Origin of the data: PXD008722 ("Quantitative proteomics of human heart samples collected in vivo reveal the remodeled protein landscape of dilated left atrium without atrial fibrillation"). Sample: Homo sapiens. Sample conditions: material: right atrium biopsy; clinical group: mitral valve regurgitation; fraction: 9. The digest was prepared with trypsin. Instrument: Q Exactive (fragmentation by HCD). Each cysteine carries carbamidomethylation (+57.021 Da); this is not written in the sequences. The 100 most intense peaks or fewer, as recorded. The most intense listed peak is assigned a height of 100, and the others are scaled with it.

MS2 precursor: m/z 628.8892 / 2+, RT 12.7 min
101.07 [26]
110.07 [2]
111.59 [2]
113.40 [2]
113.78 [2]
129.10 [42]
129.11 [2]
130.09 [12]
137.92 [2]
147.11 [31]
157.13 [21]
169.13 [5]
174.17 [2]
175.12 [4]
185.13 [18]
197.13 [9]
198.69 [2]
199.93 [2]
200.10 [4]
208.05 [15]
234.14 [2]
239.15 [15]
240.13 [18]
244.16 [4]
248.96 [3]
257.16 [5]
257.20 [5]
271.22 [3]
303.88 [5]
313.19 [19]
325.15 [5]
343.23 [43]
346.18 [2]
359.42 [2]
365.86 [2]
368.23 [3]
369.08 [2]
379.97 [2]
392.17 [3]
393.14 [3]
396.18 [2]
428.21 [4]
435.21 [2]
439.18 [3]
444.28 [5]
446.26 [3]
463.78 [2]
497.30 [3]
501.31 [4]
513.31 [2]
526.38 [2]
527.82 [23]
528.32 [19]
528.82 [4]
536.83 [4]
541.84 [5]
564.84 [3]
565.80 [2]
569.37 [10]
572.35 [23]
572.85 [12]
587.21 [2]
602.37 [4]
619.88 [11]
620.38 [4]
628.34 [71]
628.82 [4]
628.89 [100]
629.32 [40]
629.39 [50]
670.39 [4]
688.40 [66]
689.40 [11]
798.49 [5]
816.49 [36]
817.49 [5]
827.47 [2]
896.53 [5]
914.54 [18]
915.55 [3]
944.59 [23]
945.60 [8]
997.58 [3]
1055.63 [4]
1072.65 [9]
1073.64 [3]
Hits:
1) LAQKKPFTPVK: 99%
Molecular formula: C60H101N15O14; Theoretical neutral mass: 1255.7652 Da; Precursor mass error: -1.1 ppm; Matched intensity: 73%; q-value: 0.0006; Neutral mass: 1255.764 Da
Ion assignments:
- prec++, 628.89
- y6, 688.40
- prec++ iso1, 629.39
- y3, 343.23
- y1-H2O, 129.10
- y7, 816.49
- y1, 147.11
- imm. Q, 101.07
- y9-H2O++, 527.82
- y10++, 572.35
- y8, 944.59
- a2, 157.13
- y9-NH3++, 528.32
- b3, 313.19
- b2, 185.13
- b8, 914.54
- y1-NH3, 130.09
- y10++ iso1, 572.85
- y6 iso1, 689.40
- prec-H2O++, 619.88
- b5, 569.37
- internal-PV, 197.13
- y9, 1072.65
- y8 iso1, 945.60
- b8-H2O, 896.53
- internal-KK, 257.20
- y7-H2O, 798.49
- internal-QK, 257.16
- y7 iso1, 817.49
- y4, 444.28
- internal-PV-CO, 169.13
- y6-H2O, 670.39
- prec-H2O++ iso1, 620.38
- y9-NH3++ iso1, 528.82
- internal-KKPF, 501.31
- y9-NH3, 1055.63
- internal-AQ, 200.10
- y9++, 536.83
- y9 iso1, 1073.64
- b9-H2O++, 497.30
- b8 iso1, 915.55
- internal-PFT, 346.18